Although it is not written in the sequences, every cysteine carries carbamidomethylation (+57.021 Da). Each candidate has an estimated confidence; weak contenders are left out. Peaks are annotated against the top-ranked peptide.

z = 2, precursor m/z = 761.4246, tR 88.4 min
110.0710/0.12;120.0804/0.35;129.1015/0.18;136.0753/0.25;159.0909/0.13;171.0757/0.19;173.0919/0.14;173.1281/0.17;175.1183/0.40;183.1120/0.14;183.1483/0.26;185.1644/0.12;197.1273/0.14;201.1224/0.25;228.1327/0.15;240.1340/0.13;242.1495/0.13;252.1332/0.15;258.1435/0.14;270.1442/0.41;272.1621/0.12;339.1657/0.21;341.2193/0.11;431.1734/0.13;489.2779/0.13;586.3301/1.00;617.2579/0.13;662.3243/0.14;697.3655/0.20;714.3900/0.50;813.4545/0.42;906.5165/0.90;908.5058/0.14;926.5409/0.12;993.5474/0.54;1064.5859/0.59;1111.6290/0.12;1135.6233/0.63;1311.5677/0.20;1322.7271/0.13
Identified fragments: y1 (175.12) | y8 (906.52) | y9 (993.55) | y10 (1064.59) | y11 (1135.62) | b2 (201.12) | b2-H2O (183.11) | b3-H2O (270.14) | a2 (173.13) | SVA-H2O internal (240.13) | VAA internal (242.15) | SVA internal (258.14) | imm(F) (120.08)
Assignment: VTSVAASPGFIFLGR (0.90)
Mods: none; Chemical formula: C71H112N18O19; Theoretical neutral mass: 1520.8351 Da; Precursor mass error: -0.3 ppm; Share of listed intensity explained: 46%; Bonds covered: 6 of 14; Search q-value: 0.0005; Residues the ladder does not order: V1-T2, S3-V4, P8-G14

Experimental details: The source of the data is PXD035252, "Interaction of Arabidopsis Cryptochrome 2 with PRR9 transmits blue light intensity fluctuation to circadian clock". Source organism: Arabidopsis thaliana. Recorded for this sample: genotype: PRR9:PRR9-GFP transgenic; material: seedlings; treatment: blue light 40 µmol m-2 s-1; time: 5 h blue light from ZT0 (ZT5); medium: MS medium with 3% sucrose; extract: GFP-Trap immunoprecipitation of PRR9-GFP, on-bead trypsin digest. The sample was digested using trypsin. Acquisition: HCD on Orbitrap Fusion Lumos.